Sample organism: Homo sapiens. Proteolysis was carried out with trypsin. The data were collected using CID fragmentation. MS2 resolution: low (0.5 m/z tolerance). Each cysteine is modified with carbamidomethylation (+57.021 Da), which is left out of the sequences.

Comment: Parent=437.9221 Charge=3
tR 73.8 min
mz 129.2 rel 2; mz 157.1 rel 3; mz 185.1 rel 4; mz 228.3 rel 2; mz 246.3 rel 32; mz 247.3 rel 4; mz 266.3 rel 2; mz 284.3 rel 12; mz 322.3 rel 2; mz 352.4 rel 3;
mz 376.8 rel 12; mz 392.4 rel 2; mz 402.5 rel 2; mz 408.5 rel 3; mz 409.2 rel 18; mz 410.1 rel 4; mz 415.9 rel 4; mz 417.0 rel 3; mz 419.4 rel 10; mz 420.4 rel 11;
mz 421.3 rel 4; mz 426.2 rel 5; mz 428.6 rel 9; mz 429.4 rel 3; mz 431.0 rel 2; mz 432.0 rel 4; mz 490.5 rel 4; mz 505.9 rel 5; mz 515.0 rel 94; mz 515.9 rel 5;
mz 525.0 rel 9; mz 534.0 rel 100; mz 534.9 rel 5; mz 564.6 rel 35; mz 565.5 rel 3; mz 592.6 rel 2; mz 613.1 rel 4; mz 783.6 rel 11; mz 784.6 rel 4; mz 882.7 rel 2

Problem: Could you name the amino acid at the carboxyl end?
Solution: Lysine (K).

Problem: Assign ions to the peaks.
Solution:
129.2 y1-18
157.1 a2
185.1 b2
228.3 y2-18
246.3 y2
266.3 b3-18
284.3 b3
352.4 y6^2
376.8 y10^3
409.2 y11^3
515.0 y9^2
525.0 b10-18^2
534.0 b10^2
564.6 y10^2
613.1 y11^2

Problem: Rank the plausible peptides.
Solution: SPVPVETLKDVK [0.99]

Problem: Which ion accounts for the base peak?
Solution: The peak at m/z 534.0 is the ion b10^2, which here means the first 10 residues (SPVPVETLKD), charge 2+.